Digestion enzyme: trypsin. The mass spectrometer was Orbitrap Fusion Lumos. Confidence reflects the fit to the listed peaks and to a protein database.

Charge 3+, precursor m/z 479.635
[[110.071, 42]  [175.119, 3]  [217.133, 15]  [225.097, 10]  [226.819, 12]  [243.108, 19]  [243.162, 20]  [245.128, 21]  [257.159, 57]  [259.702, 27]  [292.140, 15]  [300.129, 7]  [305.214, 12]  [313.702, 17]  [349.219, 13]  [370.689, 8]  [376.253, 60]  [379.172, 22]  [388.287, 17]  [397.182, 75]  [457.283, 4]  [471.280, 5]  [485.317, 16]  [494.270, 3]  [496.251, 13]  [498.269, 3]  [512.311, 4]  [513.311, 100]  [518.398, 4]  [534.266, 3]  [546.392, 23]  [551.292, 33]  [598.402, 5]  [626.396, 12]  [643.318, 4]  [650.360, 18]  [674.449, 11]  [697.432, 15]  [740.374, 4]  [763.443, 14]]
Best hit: K(+304.21)LQLVGVGYR
Confidence: 90%
Molecular formula: C60[13C]7H114N16[15N]2O16; Share of listed intensity explained: 16%; Backbone bonds with an ion: 6 of 9; Order not shown by the fragments: K1-L2, V7-Y9
Ion assignments: 551.29 y5, 546.39 b2, 650.36 y6, 763.44 y7, 305.21 tag ion, 674.45 b3, 518.40 a2, 175.12 y1, 534.27 y5-NH3, 494.27 y4